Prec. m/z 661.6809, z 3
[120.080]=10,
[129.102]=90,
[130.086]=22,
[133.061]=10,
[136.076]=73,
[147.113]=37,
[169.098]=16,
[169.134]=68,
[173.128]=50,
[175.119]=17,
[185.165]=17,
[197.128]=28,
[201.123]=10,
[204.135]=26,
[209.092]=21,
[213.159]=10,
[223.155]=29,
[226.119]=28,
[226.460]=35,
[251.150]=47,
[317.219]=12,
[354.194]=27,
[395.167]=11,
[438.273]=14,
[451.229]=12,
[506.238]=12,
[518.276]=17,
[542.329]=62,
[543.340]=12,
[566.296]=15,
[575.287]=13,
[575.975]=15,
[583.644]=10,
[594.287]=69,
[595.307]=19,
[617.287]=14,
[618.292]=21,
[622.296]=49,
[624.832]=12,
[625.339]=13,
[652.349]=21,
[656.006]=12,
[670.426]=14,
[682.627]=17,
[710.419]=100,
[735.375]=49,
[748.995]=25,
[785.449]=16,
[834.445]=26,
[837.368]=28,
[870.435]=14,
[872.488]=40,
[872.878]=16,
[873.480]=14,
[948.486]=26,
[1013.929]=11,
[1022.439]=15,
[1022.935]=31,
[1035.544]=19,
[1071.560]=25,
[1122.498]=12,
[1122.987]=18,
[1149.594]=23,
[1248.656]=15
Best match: AEGHNLIVNYSDKPGALGK
Confidence in the match: firm
Molecular formula: C87H139N25O28 | Monoisotopic mass: 1982.0221 Da | Precursor error: -0.6 ppm | Matched intensity: 43% | Backbone bonds with an ion: 12 of 18 | Neutral mass: 1982.021 Da | Stretches of unproven order: A1-H4, N5-L6, P14-A16
Peak assignments:
129.10	y1-H2O
130.09	y1-NH3
136.08	immonium Y
147.11	y1
204.14	y2
226.12	PGA internal
317.22	y3
395.17	b4
518.28	y10^2
542.33	y6
566.30	y11-H2O^2
622.30	b6
624.83	y12^2
625.34	y12^2 M+1
656.01	precursor-NH3^3
670.43	y7
735.38	b7
785.45	y8
834.45	b8
872.49	y9
948.49	b9
1035.54	y10
1149.59	y11
1248.66	y12

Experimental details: The sample: organism: Mycobacterium smegmatis; material: cell lysate immunoprecipitate; treatment: anti-FLAG pull-down; time: 12 h growth. The peptides result from digestion with trypsin. Note that the data were acquired on orbitrap with HCD fragmentation.